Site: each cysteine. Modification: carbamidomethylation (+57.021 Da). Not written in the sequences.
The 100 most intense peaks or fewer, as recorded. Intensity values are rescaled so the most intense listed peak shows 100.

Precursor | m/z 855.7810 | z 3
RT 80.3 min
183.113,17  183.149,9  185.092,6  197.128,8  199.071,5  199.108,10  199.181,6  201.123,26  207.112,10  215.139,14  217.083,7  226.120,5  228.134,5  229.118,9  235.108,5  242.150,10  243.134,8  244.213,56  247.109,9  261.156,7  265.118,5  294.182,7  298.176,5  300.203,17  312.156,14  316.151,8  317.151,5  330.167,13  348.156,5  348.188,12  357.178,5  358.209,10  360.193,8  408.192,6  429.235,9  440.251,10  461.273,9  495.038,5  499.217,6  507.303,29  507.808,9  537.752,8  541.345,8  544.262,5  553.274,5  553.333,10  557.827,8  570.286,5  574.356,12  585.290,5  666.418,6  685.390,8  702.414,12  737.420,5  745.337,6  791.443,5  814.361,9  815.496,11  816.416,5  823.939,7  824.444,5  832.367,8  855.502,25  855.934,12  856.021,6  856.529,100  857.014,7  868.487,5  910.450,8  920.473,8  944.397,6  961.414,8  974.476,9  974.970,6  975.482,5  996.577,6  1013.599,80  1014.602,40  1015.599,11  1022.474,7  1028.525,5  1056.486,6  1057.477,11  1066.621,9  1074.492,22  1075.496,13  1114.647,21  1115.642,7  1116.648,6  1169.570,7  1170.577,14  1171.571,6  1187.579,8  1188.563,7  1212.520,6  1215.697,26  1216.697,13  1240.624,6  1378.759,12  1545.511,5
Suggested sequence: ISEVDSNSIEIYTTPTIQLLSNK, very high
Mods: none
Formula: C112H185N27O41
Monoisotopic mass: 2564.3221 Da
Error: -0.4 ppm
Matched intensity: 56%
Backbone bonds with an ion: 17 of 22
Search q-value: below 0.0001
Source protein: Translation initiation factor beta propellor-like domain-containing protein (EHI_189410, C4M4M5)
Precursor neutral mass: 2564.321 Da
Marked peaks: 183.11 b2-H2O, 197.13 int(TI-H2O), 199.07 int(SE-H2O), 199.11 int(TP), 201.12 b2, 215.14 int(TI), 217.08 int(SE), 229.12 int(EV), 242.15 int(IQ), 243.13 int(IE), 247.11 int(YT-H2O), 261.16 y2, 265.12 int(YT), 312.16 b3-H2O, 316.15 int(SEV), 330.17 b3, 348.19 y3, 429.24 b4, 440.25 int(PTIQ), 461.27 y4, 507.30 y9++, 507.81 y9++ isotope, 544.26 b5, 553.33 int(PTIQL), 557.83 y10++, 574.36 y5, 666.42 int(PTIQLL), 685.39 y6-NH3, 702.41 y6, 737.42 y13-H2O++, 745.34 b7, 814.36 b8-H2O, 815.50 y7, 832.37 b8, 996.58 y9-NH3, 1013.60 y9, 1014.60 y9 isotope, 1015.60 y9 2nd isotope, 1056.49 b10-H2O, 1057.48 b10-NH3, 1074.49 b10, 1075.50 b10 isotope, 1114.65 y10, 1115.64 y10 isotope, 1116.65 y10 2nd isotope, 1169.57 b11-H2O, 1187.58 b11, 1215.70 y11, 1216.70 y11 isotope, 1378.76 y12

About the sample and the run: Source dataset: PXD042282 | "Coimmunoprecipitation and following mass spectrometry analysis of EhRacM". Material from Entamoeba histolytica HM-1:IMSS was analysed. Sample details: strain: HM-1:IMSS; material: trophozoites; genotype: HA-EhRacM overexpression; treatment: DSP crosslinking; medium: BIS medium; extract: anti-HA co-immunoprecipitation eluate. Protein digestion was performed with trypsin. Spectra from Orbitrap Fusion Lumos.